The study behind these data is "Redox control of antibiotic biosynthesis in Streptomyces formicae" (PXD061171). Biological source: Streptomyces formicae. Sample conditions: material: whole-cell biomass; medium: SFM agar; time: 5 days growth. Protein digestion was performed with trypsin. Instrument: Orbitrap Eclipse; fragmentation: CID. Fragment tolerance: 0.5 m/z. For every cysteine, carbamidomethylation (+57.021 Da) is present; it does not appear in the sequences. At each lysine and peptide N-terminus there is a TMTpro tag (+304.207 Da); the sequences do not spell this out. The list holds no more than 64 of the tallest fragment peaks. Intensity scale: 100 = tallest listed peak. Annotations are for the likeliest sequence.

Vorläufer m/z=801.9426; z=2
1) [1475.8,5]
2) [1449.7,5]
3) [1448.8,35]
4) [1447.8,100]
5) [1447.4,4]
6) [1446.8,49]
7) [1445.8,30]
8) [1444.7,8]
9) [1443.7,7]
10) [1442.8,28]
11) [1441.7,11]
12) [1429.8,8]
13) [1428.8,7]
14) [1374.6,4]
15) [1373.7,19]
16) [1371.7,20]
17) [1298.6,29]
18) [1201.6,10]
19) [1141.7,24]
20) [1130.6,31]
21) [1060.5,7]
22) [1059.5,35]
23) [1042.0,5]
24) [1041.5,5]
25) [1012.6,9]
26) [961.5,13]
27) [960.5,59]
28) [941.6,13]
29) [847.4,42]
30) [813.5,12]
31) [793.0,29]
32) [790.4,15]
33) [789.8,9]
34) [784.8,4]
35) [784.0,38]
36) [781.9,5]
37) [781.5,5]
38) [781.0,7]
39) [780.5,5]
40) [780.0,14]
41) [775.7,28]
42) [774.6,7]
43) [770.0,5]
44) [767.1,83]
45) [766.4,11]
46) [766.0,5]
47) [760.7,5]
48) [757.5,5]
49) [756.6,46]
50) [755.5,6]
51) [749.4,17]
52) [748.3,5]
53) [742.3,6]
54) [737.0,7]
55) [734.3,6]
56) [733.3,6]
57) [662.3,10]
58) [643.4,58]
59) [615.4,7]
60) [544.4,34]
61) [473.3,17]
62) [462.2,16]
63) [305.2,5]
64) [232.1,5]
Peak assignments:
ion	m/z
y2	232.1
y4	462.2
y6	662.3
y7	733.3
y8	790.4
y9	847.4
y10	960.5
y11	1059.5
y12	1130.6
y13	1201.6
b2	473.3
b3	544.4
b4	643.4
b5	756.6
b6	813.5
b8	941.6
b9	1012.6
b10	1141.7
b12	1371.7
b13	1428.8
y11-H2O	1041.5
a4	615.4
parent-H2O++	793.0
b5 13C	757.5
y10 13C	961.5
y11 13C	1060.5
Top candidate: PAAVLGGAAETEGR
Match probability: 0.99
PTMs: only the fixed ones; Molecular formula: C62[13C]7H116N18[15N]2O23; Explained intensity: 46%; Source protein: exo-alpha-sialidase (KY5_6912c, A0A291QJD6); Protein positions: 418-431; Species: Streptomyces formicae; Measured neutral mass: 1601.871 Da; Order taken from the database: T11-E12